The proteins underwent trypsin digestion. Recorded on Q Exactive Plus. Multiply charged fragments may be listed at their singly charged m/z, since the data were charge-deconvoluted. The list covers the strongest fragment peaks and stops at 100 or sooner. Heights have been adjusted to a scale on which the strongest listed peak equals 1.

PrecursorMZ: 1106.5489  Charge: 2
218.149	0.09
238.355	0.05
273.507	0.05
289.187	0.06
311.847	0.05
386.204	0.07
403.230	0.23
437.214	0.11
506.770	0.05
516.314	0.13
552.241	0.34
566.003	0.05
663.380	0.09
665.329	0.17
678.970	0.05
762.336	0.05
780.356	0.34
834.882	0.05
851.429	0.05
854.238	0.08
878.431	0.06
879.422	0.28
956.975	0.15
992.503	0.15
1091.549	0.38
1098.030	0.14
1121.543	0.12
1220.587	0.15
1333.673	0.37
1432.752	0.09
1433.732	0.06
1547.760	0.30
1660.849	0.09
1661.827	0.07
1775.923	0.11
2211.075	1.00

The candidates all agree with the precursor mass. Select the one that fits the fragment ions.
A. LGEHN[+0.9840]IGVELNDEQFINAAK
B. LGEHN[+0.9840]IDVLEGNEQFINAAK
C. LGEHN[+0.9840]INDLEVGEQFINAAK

B

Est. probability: 0.99
Peak annotations: 1091.549 y10, 1333.673 y12, 780.356 b7, 552.241 b5, 1547.760 y14, 879.422 b8, 403.230 y4, 665.329 b6, 1220.587 y11, 992.503 b9, 956.975 y17(2+), 1098.030 precursor-17(2+), 516.314 y5, 1121.543 b10, 437.214 b4, 1432.752 y13, 663.380 y6, 218.149 y2, 1660.849 y15, 386.204 y4-17, 289.187 y3, 851.429 a8, 762.336 b7-18